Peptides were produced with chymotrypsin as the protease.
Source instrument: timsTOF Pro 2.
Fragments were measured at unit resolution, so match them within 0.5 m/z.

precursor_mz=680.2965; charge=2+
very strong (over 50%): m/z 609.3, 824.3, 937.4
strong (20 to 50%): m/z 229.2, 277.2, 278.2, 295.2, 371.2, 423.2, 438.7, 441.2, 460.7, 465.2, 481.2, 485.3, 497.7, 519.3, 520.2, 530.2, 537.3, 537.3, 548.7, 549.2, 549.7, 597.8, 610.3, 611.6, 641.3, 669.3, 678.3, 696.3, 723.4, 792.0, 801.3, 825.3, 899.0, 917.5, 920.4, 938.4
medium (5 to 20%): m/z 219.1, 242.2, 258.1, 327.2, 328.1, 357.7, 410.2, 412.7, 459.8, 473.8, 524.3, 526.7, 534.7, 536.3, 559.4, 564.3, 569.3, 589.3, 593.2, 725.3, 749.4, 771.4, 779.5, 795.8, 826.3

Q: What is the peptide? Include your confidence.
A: AM[+15.9949]FDQSQIQEF (95%)

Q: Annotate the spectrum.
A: 295.2 (y2 +EF) | 423.2 (y3 +Q) | 536.3 (y4 +I) | 219.1 (b2 +AM[+15.9949]) | 481.2 (b4 +FD) | 609.3 (b5 +Q) | 696.3 (b6 +S) | 824.3 (b7 +Q) | 937.4 (b8 +I) | 277.2 (y2-H2O) | 519.3 (y4-NH3) | 678.3 (b6-H2O) | 920.4 (b8-NH3) | 825.3 (b7 M+1) | 938.4 (b8 M+1)

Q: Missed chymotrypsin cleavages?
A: The missed-cleavage count is 1, with no cut after F3.

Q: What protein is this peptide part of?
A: Myosin regulatory light polypeptide 9 (MYL9, P24844), residues 24 to 34 (shared; other genes: 2).

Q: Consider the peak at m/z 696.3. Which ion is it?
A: m/z 696.3 is due to b6, that is, the first 6 residues (AMFDQS), charge 1+.

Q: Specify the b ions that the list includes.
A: b2, b4, b5, b6, b7 and b8.